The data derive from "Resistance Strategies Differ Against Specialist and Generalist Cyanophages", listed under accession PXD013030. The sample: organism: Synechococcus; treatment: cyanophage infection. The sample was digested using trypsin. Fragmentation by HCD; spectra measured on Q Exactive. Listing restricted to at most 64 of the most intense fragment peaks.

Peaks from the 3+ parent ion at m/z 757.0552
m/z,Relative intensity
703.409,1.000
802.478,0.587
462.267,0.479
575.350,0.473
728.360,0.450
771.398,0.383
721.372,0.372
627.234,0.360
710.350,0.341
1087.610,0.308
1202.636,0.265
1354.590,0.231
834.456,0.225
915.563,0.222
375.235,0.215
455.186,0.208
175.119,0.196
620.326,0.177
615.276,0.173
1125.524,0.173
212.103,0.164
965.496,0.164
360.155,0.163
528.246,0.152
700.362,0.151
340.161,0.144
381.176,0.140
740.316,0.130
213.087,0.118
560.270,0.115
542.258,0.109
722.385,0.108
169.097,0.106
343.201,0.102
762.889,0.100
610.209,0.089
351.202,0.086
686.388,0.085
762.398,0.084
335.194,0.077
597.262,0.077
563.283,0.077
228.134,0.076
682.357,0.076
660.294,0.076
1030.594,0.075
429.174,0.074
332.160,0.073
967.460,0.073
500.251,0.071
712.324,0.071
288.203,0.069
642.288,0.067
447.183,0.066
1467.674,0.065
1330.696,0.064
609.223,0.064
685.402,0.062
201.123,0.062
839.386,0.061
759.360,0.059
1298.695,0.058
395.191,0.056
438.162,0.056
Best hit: PAPDFSLPNQDGDLVQLSSLR 99%
Elemental formula: C99H157N27O34; Calculated monoisotopic mass: 2268.1386 Da; Precursor mass error: +2.3 ppm; Backbone bonds with an ion: 17 of 20; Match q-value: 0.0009; Measured neutral mass: 2268.144 Da
Peak labels: 169.10 [b2], 175.12 [y1], 201.12 [int. SL], 212.10 [int. PN], 213.09 [int. PD], 228.13 [int. VQ], 288.20 [y2], 340.16 [int. PNQ], 343.20 [y6-H2O 2+], 360.16 [int. PDF], 375.24 [y3], 381.18 [b4], 455.19 [int. PNQD], 462.27 [y4], 500.25 [a5], 528.25 [b5], 560.27 [int. PDFSL], 575.35 [y5], 597.26 [b6-H2O], 615.28 [b6], 627.23 [int. PNQDGD], 685.40 [y6-H2O], 686.39 [y6-NH3], 700.36 [a7], 703.41 [y6], 710.35 [b7-H2O], 728.36 [b7], 762.40 [y14-H2O 2+], 762.89 [y14-NH3 2+], 771.40 [y14 2+], 802.48 [y7], 915.56 [y8], 1030.59 [y9], 1087.61 [y10], 1202.64 [y11], 1330.70 [y12], 1354.59 [b13], 1467.67 [b14]